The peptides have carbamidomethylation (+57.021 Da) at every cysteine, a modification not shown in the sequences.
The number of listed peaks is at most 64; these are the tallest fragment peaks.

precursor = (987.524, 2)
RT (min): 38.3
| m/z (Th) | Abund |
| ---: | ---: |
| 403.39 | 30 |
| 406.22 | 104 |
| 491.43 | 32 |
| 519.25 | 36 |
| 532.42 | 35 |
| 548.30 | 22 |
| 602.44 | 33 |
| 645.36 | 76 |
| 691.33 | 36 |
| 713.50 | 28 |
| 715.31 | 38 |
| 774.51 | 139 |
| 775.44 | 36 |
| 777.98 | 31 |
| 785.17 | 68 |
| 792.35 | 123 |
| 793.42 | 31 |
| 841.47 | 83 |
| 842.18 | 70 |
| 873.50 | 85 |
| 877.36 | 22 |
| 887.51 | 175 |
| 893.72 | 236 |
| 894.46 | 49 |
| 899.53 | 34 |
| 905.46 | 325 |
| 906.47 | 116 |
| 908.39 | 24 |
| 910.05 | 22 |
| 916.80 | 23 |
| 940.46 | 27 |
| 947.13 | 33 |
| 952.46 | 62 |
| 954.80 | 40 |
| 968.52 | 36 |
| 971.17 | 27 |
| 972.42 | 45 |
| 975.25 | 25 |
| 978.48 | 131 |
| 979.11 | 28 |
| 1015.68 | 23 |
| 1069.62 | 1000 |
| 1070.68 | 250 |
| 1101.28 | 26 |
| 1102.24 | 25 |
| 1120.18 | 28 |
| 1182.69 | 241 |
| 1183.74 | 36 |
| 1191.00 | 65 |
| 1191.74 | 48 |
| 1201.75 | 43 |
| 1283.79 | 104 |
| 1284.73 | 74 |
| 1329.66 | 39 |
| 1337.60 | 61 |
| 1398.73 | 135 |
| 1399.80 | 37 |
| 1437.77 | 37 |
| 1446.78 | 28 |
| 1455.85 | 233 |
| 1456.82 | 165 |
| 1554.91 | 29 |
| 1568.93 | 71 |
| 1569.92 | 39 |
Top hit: YEIIGDTLPVVELELDR 99%
Mods: none
Calculated mass: 1973.0357 Da
Matched intensity: 75%
Backbone bonds with an ion: 12 of 16
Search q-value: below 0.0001
Organism: Eubacterium limosum
Measured neutral mass: 1973.033 Da
Residues whose order the peaks leave open: Y1-E2, P9-V10, L15-R17
Identified fragments: 403.39 -> y(3) | 532.42 -> y(4) | 645.36 -> y(5) | 774.51 -> y(6) | 873.50 -> y(7) | 1069.62 -> y(9) | 1182.69 -> y(10) | 1283.79 -> y(11) | 1398.73 -> y(12) | 1455.85 -> y(13) | 1568.93 -> y(14) | 841.47 -> y(15)++ | 406.22 -> b(3) | 519.25 -> b(4) | 691.33 -> b(6) | 792.35 -> b(7) | 905.46 -> b(8) | 1329.66 -> b(12) | 1437.77 -> y(13)-H2O | 887.51 -> b(8)-H2O | 491.43 -> a(4) | 548.30 -> a(5) | 978.48 -> precursor-H2O++ | 775.44 -> y(6) isotope | 793.42 -> b(7) isotope | 906.47 -> b(8) isotope | 1070.68 -> y(9) isotope | 1183.74 -> y(10) isotope | 1284.73 -> y(11) isotope | 1399.80 -> y(12) isotope | 1456.82 -> y(13) isotope | 1569.92 -> y(14) isotope

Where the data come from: Sample source (organism): Eubacterium limosum. Sample conditions: strain: ATCC 8486; material: cells; medium: defined medium with 50 mM proline betaine; treatment: growth substrate proline betaine. The digestion used trypsin. The experiment used Orbitrap Fusion as its mass spectrometer. Fragment masses are of low resolution, good to about 0.5 m/z.